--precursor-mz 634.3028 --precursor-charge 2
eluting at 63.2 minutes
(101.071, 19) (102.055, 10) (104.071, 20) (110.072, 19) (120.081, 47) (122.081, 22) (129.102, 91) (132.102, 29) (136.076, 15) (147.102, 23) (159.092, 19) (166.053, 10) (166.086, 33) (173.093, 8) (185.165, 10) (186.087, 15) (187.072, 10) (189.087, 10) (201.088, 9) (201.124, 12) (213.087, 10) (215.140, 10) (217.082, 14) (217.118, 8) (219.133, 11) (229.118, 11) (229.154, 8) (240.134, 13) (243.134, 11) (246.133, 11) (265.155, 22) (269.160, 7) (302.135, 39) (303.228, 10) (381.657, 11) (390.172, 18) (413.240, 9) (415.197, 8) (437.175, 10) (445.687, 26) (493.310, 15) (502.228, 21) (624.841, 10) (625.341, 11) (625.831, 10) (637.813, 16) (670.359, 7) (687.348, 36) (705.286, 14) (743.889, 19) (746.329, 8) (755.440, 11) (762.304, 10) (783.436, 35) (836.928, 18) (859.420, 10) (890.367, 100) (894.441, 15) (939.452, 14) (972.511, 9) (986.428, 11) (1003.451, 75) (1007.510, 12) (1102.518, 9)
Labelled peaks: y1 +F 166.086; y2 +V 265.155; b6 705.286; b7 +G 762.304; b7 2+ 381.657; b8 +Q 890.367; b8 2+ 445.687; b9 +L 1003.451; b9 2+ 502.228; b10 +V 1102.518; b2-H2O 240.134; b8-NH3 2+ 437.175; b9-CH4SO 939.452; b9-NH3 986.428; imm Q 101.071; imm E 102.055; imm F 120.081
Best candidate: KEM[+15.9949]DNAGQLVF (0.99)
Molecular formula: C54H86N14O19S | Calculated mass: 1266.5914 Da | Precursor mass error: -0.3 ppm | Intensity explained: 37% | Bond coverage: 5 of 10 | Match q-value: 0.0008 | Taxon: Homo sapiens

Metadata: Organism of origin: Homo sapiens. Recorded for this sample: strain: HMy2.C1R transfected with HLA-B*40:02; material: B lymphoblastoid cells; extract: HLA class I-bound peptides (W6/32 immunoaffinity, acid elution). Was there a digestion step? No, the peptides were measured without protease treatment. For these measurements the instrument was Q Exactive and fragmentation was done by HCD.